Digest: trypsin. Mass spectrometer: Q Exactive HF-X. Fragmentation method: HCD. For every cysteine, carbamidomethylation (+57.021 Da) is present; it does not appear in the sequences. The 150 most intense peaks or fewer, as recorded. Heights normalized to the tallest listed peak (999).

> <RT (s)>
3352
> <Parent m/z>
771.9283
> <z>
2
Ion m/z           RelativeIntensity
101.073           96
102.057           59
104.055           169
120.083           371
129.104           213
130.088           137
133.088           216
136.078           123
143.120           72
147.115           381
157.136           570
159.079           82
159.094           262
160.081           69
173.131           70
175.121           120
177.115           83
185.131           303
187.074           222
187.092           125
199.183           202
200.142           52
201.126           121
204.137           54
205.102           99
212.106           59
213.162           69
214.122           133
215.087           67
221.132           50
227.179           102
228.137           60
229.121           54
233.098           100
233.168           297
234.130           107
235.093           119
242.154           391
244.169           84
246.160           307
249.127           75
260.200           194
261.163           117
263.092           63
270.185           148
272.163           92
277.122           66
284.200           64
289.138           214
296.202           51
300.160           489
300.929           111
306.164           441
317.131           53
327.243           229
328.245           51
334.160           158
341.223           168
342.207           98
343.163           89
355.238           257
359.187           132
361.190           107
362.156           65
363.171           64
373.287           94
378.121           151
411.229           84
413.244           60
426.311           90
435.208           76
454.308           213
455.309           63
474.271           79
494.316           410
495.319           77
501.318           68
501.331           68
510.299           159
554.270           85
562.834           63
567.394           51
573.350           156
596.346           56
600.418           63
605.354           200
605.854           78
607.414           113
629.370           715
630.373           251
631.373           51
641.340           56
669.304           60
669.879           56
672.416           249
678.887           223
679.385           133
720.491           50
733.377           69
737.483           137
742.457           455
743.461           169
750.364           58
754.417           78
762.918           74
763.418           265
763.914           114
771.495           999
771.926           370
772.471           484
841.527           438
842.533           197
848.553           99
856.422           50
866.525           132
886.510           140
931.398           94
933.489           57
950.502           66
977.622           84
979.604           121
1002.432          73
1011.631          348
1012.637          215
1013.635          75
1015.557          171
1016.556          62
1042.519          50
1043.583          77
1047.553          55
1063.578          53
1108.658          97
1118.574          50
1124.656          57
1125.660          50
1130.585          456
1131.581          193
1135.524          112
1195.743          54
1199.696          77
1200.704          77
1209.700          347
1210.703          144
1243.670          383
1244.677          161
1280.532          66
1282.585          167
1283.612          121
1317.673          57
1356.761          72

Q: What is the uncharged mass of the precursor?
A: The calculation (m/z − 1.00728) × 2 returns 1541.842 Da.

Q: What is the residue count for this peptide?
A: 12 residues in total.

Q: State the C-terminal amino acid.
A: Lysine [K].

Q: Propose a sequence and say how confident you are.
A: WFTELEHVQLLK
P(correct): 99%

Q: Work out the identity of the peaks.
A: 306.164: a2, 147.115: y1, 120.083: imm(F), 771.926: precursor^2, 1209.700: y10, 763.418: precursor-NH3^2, 159.094: imm(W), 355.238: internal QLL, 678.887: y11^2, 129.104: y1-H2O, 454.308: internal VQLL, 605.354: y10^2, 260.200: y2, 341.223: internal VQL, 334.160: b2, 1210.703: y10 13C, 130.088: y1-NH3, 737.483: y6, 679.385: y11^2 13C, 866.525: y7, 979.604: y8, 763.914: precursor-NH3^2 13C, 1108.658: y9, 101.073: imm(Q), 373.287: y3, 605.854: y10^2 13C, 435.208: b3, 762.918: precursor-H2O^2, 1356.761: y11, 455.309: internal VQLL 13C, 600.418: y5, 102.057: imm(E), 596.346: y10-H2O^2, 669.879: y11-H2O^2, 1042.519: b8
Probable co-eluting peptide: DAILDEDVVVIDAR/2 at m/z 771.91, with 175.121: y1, 187.074: b2, 246.160: y2, 300.160: b3, 361.190: y3, 413.244: b4, 474.271: y4, 672.416: y6, 886.510: y8, 1015.557: y9, 1130.585: y10, 1243.670: y11